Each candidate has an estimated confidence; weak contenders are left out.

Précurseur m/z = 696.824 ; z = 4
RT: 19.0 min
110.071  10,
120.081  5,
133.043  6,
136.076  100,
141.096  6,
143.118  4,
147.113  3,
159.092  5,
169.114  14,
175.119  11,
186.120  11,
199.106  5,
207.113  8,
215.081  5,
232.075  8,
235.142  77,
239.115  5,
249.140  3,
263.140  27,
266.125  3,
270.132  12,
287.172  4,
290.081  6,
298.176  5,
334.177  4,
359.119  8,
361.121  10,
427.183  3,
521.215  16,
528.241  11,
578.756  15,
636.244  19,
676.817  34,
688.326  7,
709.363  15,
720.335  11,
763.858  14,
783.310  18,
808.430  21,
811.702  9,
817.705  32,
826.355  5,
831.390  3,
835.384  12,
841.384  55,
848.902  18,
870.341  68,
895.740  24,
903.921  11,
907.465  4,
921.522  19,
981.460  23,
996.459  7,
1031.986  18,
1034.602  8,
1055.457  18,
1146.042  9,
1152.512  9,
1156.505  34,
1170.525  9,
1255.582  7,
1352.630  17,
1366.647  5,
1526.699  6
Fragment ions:
ion	m/z
y4	521.215
y8	1055.457
y9 +T	1156.505
y9^2	578.756
y10 +V	1255.582
y11 +P	1352.630
y11^2	676.817
y12^2 +S	720.335
y13 +S	1526.699
y13^2	763.858
y15^2 +GL	848.902
y17^2 +HQ	981.460
y18^2 +T	1031.986
y18^3	688.326
y20^2 +EV	1146.042
y21^3 +C(cam)	817.705
y22^3 +A	841.384
y23^3 +Y	895.740
b2 +VY	263.140
b3 +A	334.177
y2-H2O	290.081
y16-H2O^2	903.921
a2	235.142
int(AC(cam))	232.075
int(TH)	239.115
int(HQ)	266.125
int(PVT)	298.176
int(AC(cam)E)	361.121
immonium H	110.071
immonium F	120.081
immonium C(cam)	133.043
immonium Y	136.076
First choice: VYAC(cam)EVTHQGLSSPVTK(cm)SFNRGEC(cam)
Reliability: 70%
Next best: something else (30%)

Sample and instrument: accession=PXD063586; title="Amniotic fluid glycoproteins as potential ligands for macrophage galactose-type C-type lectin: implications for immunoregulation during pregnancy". Sample: Homo sapiens. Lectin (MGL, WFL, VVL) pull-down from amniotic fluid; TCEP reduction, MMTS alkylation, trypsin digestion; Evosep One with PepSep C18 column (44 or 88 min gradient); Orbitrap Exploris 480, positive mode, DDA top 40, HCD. The sample: material: amniotic fluid. Digestion was done with trypsin. For these measurements the instrument was Orbitrap Exploris 480.